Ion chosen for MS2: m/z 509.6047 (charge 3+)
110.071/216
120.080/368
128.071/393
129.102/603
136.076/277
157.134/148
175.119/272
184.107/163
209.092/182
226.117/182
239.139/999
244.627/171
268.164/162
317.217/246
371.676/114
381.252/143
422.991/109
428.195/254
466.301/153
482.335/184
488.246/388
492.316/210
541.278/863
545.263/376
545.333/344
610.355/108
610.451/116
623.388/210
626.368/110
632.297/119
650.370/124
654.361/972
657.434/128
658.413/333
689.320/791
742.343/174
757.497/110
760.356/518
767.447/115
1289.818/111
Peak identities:
175.119: y1 +R
488.246: y4 +PTD
244.627: y4²⁺
545.263: y5 +G
632.297: y6 +S
689.320: y7 +G
760.356: y8 +A
428.195: b4
541.278: b5 +L
654.361: b6 +I
767.447: b7 +I
742.343: y8-H2O
371.676: y8-H2O²⁺
626.368: a6
268.164: int PVA
381.252: int PVAL
ID: C[+57.0215]PVALIIAGSGPTDR - very likely, 95%; alternatively C[+57.0215]PVALLIAGSGPTDR - long shot, 5%
The I/L forms fit the peaks equally well.
Chemical formula: C65H111N19O21S
Theoretical neutral mass: 1525.7923 Da
Share of listed intensity explained: 48%
Bond coverage: 9 of 14
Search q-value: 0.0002
Neutral mass: 1525.792 Da
Residues the ladder does not order: C1-A4, P12-D14

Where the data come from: The material is from Flavobacterium johnsoniae. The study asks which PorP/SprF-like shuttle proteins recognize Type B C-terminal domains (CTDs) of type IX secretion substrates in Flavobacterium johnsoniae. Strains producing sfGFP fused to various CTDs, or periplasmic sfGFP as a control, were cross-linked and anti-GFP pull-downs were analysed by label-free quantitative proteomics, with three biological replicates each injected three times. Recorded for this sample: strain: CJ1827 (streptomycin-resistant derivative of ATCC 17061); material: cell lysate; medium: Casitone Yeast Extract (CYE); extract: anti-GFP co-immunoprecipitation after DSSO cross-linking. Protease used: trypsin. The mass spectrometer was Q Exactive Plus. Charge deconvolution was applied to those fragments whose charge was readable.